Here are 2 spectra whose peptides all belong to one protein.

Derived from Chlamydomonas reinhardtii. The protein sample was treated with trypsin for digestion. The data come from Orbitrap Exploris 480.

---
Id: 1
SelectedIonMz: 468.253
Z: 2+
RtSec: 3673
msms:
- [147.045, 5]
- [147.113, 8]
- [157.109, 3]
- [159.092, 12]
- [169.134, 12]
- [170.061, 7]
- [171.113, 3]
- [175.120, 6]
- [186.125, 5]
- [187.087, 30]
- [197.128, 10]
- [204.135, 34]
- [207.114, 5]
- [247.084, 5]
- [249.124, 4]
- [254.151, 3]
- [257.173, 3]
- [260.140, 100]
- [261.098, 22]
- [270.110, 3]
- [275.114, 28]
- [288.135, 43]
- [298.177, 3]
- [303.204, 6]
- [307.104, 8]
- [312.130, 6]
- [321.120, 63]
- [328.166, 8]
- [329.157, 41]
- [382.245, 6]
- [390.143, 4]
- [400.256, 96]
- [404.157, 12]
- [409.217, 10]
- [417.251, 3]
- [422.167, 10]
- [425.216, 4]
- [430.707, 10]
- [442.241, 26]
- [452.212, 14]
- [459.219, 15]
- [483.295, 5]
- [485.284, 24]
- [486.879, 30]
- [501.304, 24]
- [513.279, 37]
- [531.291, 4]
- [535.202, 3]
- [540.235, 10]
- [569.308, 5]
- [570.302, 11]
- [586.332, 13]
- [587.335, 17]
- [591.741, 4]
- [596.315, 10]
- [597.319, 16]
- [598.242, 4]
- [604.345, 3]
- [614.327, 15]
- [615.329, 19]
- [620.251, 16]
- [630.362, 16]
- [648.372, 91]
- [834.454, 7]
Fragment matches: 260.140 a2+; 400.256 y4+; 648.372 y6+; 288.135 b2+; 204.135 y2+; 501.304 y5+; 630.362 y6-H2O+; 169.134 internal PV-CO; 159.092 Imm-W; 197.128 internal PV; 409.217 y7-NH3++; 147.113 y1+; 834.454 y7+; 382.245 y4-H2O+; 303.204 y3+; 186.125 y2-H2O+; 483.295 y5-H2O+; 249.124 internal FT; 254.151 internal PVG; 298.177 internal TPV
Shortlist: {"TWFTPVGK": 0.99}

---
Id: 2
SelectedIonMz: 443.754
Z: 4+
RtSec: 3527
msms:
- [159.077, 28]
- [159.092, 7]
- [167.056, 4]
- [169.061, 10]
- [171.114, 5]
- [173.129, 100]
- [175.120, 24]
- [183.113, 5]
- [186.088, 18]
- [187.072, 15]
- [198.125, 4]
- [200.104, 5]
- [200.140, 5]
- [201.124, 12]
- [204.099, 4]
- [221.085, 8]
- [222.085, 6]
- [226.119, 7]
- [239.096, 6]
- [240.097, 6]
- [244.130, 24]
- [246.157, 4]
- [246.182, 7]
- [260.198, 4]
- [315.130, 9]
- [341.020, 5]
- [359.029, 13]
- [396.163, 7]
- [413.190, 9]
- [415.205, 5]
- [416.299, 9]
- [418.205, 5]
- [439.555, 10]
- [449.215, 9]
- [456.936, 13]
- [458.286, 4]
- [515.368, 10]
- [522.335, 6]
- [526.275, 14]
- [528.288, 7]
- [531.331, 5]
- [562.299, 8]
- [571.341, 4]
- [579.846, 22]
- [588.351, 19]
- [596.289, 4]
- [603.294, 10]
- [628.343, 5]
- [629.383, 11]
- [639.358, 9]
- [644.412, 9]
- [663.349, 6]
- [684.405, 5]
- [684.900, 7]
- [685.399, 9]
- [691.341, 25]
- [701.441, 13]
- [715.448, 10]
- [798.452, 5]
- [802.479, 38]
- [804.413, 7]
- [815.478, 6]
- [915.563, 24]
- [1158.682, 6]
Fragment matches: 173.129 a2+; 802.479 y7+; 159.077 internal SA; 175.120 y1+; 244.130 internal DK; 915.563 y8+; 579.846 y10++; 187.072 internal DA; 201.124 b2+; 629.383 y11++; 715.448 y6+; 515.368 y4+; 315.130 internal DAQ; 685.399 y12-NH3++ iso1; 644.412 y5+; 416.299 y3+; 684.900 y12-NH3++; 522.335 y9++; 1158.682 y10+; 684.405 y12-H2O++; 183.113 b2-H2O+; 200.140 y3-NH3++; 200.104 internal AQ; 458.286 y8++
Shortlist: {"SLDAQVDKISAEVLKR": 0.99}

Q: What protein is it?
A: ATP synthase subunit b', chloroplastic (ATPF2, A8J785).

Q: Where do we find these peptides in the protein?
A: TWFTPVGK (91-98), SLDAQVDKISAEVLKR (186-201).

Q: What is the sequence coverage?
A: Of the 209 residues in the protein, the peptides cover 24, or 11%.